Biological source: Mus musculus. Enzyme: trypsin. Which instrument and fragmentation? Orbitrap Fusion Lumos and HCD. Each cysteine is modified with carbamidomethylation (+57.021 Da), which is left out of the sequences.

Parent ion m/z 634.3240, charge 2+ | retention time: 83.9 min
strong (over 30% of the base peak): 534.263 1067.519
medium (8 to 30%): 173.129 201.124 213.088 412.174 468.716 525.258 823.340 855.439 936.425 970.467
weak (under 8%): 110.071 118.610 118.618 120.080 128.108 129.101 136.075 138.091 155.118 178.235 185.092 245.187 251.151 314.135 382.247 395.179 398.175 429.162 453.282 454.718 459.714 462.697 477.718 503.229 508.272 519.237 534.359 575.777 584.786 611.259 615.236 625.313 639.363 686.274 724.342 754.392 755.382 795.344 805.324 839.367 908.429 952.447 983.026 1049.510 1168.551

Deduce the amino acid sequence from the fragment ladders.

A precursor at m/z 634.3240 with charge 2+ means a neutral mass of 1266.633 Da.

y ions in order from the C-terminus, measured from water plus a proton (19.018):
y2 245.187: +226.169 = a gap consistent with L/I + L/I
y3 382.247: +137.060 = H
y4 453.282: +71.035 = A
y5 639.363: +186.081 = W
y6 754.392: +115.029 = D
y7 855.439: +101.047 = T
y8 970.467: +115.028 = D
y9 1067.519: +97.052 = P
Gap from the last y ion to MH+: 200.12 = possibly L/I + S, or T + V (order not shown)

Partial sequence: {200.12}PDTDWAH{226.169}.

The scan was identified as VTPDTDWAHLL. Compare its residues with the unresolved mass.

- VT: calculated 200.116, observed 200.12
- LL: calculated 226.168, observed 226.169
Total: 1266.624 Da calculated, 1266.633 Da from the precursor.

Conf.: almost certain, 99%
Fragment ions: [(110.071, "Imm-H"), (173.129, "a2"), (185.092, "int(PD-CO)"), (201.124, "b2"), (213.088, "int(PD)"), (245.187, "y2"), (251.151, "int(HL)"), (314.135, "int(TPD)"), (382.247, "y3"), (429.162, "int(PDTD)"), (453.282, "y4"), (503.229, "b9-H2O++"), (508.272, "int(WAHL)"), (525.258, "y9-H2O++"), (534.263, "y9++"), (575.777, "y10-H2O++"), (584.786, "y10++"), (625.313, "prec-H2O++"), (639.363, "y5"), (754.392, "y6"), (855.439, "y7"), (952.447, "y8-H2O"), (970.467, "y8"), (1049.510, "y9-H2O"), (1067.519, "y9")]